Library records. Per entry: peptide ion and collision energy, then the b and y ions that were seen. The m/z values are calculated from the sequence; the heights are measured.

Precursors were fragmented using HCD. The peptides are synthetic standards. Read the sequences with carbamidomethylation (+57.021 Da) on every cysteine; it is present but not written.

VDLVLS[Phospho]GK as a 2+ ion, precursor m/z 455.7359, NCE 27
[147.11:9] <y1>
[204.13:7] <y2>
[215.10:100] <b2>
[328.19:43] <b3>
[348.69:6] <y6²⁺>
[371.13:13] <y3>
[427.26:15] <b4>
[484.22:25] <y4>
[583.29:39] <y5>
[696.37:77] <y6>
[811.40:59] <y7>

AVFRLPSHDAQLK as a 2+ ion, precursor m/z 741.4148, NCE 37
[147.11:19] <y1>
[171.11:8] <b2>
[260.20:16] <y2>
[388.26:3] <y3>
[454.76:9] <b8²⁺>
[459.29:12] <y4>
[474.28:20] <b4>
[512.27:100] <b9²⁺>
[547.79:45] <b10²⁺>
[574.32:3] <y5>
[587.37:14] <b5>
[611.82:31] <b11²⁺>
[668.36:2] <b12²⁺>
[684.42:3] <b6>
[711.38:2] <y6>
[771.45:23] <b7>
[895.46:7] <y8>
[908.51:7] <b8>
[1023.54:32] <b9>
[1094.57:7] <b10>
[1222.63:5] <b11>

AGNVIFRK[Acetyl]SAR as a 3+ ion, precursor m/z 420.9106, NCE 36
[129.07:33] <b2>
[175.12:42] <y1>
[243.11:25] <b3>
[246.16:9] <y2>
[330.20:10] <y5²⁺>
[333.19:13] <y3>
[342.18:2] <b4>
[403.74:76] <y6²⁺>
[460.28:100] <y7²⁺>
[503.29:28] <y4>
[509.81:53] <y8²⁺>
[566.83:44] <y9²⁺>
[595.34:89] <y10²⁺>
[1015.57:2] <b9>